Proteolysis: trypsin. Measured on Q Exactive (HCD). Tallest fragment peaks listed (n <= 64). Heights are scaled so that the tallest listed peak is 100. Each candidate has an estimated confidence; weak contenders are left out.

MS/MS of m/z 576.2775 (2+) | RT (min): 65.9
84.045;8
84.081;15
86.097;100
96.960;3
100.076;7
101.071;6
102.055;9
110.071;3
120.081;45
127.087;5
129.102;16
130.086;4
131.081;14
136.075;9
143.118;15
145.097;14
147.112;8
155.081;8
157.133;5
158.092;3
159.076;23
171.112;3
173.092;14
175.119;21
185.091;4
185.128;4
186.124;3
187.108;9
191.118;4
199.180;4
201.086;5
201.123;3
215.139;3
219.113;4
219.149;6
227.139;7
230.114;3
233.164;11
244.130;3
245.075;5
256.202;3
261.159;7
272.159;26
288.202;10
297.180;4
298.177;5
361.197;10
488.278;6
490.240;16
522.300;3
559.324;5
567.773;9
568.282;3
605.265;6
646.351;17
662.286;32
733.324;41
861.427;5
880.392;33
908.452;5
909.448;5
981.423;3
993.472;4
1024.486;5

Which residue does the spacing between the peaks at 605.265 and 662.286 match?
The spacing of 57.021 matches glycine (G), whose residue mass is 57.021.

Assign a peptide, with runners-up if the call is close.
SALFAGN[+0.9840]EWR (99%)

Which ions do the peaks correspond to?
- y1, 175.119
- y2, 361.197
- y3, 490.240
- y4, 605.265
- y5, 662.286
- y6, 733.324
- y7, 880.392
- y8, 993.472
- b2, 159.076
- b3, 272.159
- y1-NH3, 158.092
- a2, 131.081
- internal AL-CO, 157.133
- internal AL, 185.128
- internal FA-CO, 191.118
- internal FA, 219.113
- internal LF-CO, 233.164
- internal N[+0.9840]E, 245.075
- internal LF, 261.159
- imm(E-H2O), 84.045
- imm(L/I), 86.097
- imm(E), 102.055
- imm(F), 120.081

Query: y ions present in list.
y1, y2, y3, y4, y5, y6, y7 and y8.

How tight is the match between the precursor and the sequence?
Taking 576.2776 as the calculated m/z, the error equals -0.2 ppm.

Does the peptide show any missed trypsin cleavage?
Zero missed sites.

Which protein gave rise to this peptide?
Tripartite motif-containing protein 29 (TRIM29, Q14134), residues 67 to 76.